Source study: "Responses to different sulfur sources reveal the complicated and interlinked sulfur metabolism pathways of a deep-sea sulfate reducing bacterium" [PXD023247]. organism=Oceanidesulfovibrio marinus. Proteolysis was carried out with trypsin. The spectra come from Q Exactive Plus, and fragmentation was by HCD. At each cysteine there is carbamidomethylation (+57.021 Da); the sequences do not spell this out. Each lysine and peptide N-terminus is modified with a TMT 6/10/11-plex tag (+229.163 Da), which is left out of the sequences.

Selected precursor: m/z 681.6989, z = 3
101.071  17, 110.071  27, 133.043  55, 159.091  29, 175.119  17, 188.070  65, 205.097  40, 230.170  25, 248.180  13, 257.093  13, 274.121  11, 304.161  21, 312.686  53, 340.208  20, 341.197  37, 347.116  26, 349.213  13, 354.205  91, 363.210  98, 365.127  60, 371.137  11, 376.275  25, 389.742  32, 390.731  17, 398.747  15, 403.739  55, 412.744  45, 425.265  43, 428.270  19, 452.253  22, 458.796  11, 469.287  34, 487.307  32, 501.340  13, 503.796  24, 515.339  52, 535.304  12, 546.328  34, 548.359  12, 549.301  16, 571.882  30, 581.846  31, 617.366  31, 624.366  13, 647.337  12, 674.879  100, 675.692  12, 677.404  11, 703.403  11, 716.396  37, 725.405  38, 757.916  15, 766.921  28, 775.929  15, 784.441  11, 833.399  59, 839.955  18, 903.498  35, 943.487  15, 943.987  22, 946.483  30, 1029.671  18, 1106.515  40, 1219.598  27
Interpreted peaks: y1 175.119 | y2 304.161 | y5 647.337 | y7 833.399 | y8 946.483 | y9 1106.515 | y10 1219.598 | b3 487.307 | b4 624.366 | b4^2 312.686 | b5^2 363.210 | b6^2 412.744 | b7^2 469.287 | b8^2 549.301 | b5-H2O^2 354.205 | b6-H2O^2 403.739 | precursor-H2O^3 675.692 | imm. H 110.071 | imm. C(cam) 133.043 | cleaved tag 230.170
Best match: SGLHTVLCIGETLEER, probability 99%
Modified residues: only the fixed ones | Theoretical neutral mass: 2042.0669 Da | Precursor error: +3.9 ppm | Explained intensity: 40% | Backbone bonds with an ion: 10 of 15 | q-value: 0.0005 | From protein: Triosephosphate isomerase (tpiA, A0ABX6NBZ8) | Position in protein: 120-135 | Organism: Oceanidesulfovibrio marinus | Measured neutral mass: 2042.075 Da | Order taken from the database: S1-L3, G10-E11, T12-E14